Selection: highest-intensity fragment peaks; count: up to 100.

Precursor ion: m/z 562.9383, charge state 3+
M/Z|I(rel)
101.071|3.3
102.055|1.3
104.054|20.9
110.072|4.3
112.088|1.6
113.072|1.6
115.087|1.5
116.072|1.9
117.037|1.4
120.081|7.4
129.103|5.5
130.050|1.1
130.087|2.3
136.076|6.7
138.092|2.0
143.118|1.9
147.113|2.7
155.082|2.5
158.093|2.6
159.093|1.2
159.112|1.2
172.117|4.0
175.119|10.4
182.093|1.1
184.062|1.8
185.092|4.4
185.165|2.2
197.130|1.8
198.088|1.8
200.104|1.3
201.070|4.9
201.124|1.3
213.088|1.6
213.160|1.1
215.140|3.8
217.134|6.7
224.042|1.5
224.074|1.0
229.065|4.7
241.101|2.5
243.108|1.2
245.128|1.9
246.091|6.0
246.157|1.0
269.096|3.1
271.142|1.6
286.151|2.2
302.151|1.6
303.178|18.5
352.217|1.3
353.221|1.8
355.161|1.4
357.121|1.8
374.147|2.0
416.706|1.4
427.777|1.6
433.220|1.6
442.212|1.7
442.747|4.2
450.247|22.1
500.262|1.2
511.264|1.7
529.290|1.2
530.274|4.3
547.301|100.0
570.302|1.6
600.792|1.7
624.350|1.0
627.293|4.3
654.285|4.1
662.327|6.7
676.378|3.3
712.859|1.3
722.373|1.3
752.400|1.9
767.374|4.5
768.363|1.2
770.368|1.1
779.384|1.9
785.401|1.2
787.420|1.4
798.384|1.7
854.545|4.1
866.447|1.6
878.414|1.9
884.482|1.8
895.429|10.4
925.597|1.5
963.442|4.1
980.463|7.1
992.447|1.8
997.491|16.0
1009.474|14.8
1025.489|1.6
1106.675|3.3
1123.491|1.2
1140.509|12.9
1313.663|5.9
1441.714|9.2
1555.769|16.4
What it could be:
#1 MNQLRDN[Ammonia-loss]GIDPFGAR - 0.65
#2 another sequence or form - 0.35
Observed mass: 1685.793 Da
Ion assignments: Q immonium = 101.071, M immonium = 104.054, R-17 immonium = 112.088, F immonium = 120.081, y1-17 = 158.093, y1 = 175.119, internal DP-28 = 185.092, internal DP = 213.088, internal PF-28 = 217.134, b2-17 = 229.065, internal NQ = 243.108, internal PF = 245.128, b2 = 246.091, y2 = 246.157, y3-17 = 286.151, internal PFG = 302.151, y3 = 303.178, b3-17 = 357.121, b3 = 374.147, y4-17 = 433.220, y4 = 450.247, y5-17 = 530.274, y5 = 547.301, y11(2+) = 600.792, y6 = 662.327, a9 = 997.491, b9 = 1025.489, b10-17 = 1123.491, b10 = 1140.509, y12 = 1313.663, y13 = 1441.714, y14 = 1555.769

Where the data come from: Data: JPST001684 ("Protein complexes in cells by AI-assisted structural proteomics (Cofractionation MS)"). Organism of origin: Bacillus subtilis subsp. subtilis str. 168. Conditions of this sample: strain: 168. Proteins were cut into peptides with trypsin. Measurements were performed with Q Exactive as the instrument.